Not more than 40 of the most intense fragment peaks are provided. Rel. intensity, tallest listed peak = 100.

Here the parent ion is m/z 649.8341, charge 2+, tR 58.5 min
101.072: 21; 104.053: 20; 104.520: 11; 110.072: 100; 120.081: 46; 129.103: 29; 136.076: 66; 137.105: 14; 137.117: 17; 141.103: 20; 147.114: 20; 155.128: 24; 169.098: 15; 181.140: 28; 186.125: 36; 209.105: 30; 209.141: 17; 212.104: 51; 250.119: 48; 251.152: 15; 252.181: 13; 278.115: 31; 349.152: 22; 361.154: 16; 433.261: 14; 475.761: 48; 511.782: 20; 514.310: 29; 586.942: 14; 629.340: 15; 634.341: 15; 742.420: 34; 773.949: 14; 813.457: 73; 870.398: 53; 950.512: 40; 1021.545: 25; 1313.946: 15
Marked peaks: 181.140 [y1 +R(+6.02)]; 514.310 [y4 +GLY]; 629.340 [y5 +D]; 742.420 [y6 +L]; 813.457 [y7 +A]; 950.512 [y8 +H]; 475.761 [y8++]; 1021.545 [y9 +A]; 278.115 [b2 +NY]; 349.152 [b3 +A]; 250.119 [a2]; 209.105 [int. AH]; 110.072 [immonium H]; 136.076 [immonium Y]
Proposed peptide: NYAHALDGLYR(+6.02) (99%)
Mods: a heavy SILAC label on R11 | Molecular formula: C52[13C]6H85N17O17 | Monoisotopic mass: 1297.6511 Da | Bonds covered: 7 of 10 | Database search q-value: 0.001 | Protein: Mitochondrial dicarboxylate carrier (SLC25A10, Q9UBX3) | Protein positions: 140-150 | Taxon: Homo sapiens | Precursor neutral mass: 1297.654 Da | Order not shown by the fragments: N1-Y2, G8-Y10

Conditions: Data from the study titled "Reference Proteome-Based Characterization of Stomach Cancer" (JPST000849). This sample is of Homo sapiens origin. The sample: strain: SNU-16; material: cells; health: stomach cancer; fraction: fraction 6. Enzyme used for proteolysis: trypsin. The instrument was Q Exactive, and the fragmentation method was HCD.